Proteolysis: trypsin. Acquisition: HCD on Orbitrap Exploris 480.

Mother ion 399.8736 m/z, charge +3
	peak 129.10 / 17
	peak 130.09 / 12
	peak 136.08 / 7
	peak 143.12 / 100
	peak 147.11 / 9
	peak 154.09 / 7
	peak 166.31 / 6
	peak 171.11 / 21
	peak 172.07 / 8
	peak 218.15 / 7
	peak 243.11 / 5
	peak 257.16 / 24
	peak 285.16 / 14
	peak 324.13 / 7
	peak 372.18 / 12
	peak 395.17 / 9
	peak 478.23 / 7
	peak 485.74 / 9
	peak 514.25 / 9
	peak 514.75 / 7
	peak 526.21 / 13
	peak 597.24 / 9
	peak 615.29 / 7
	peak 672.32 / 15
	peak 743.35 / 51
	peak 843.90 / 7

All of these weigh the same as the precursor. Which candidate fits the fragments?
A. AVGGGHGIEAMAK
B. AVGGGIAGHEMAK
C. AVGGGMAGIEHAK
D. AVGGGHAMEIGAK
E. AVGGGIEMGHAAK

AVGGGIAGHEMAK (B). Matched b and y ions: 6 for A, 11 for B, 6 for C, 6 for D and 8 for E.

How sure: high
Labelled peaks: 143.12 is a_2; 743.35 is y_7; 257.16 is a_4; 171.11 is b_2; 129.10 is y_1-H2O; 672.32 is y_6; 285.16 is b_4; 130.09 is y_1-NH3; 372.18 is y_7²⁺; 147.11 is y_1; 395.17 is int. AGHE; 514.25 is y_11²⁺; 485.74 is y_10²⁺; 172.07 is int. GGG; 615.29 is y_5; 324.13 is int. GHE; 478.23 is y_4; 218.15 is y_2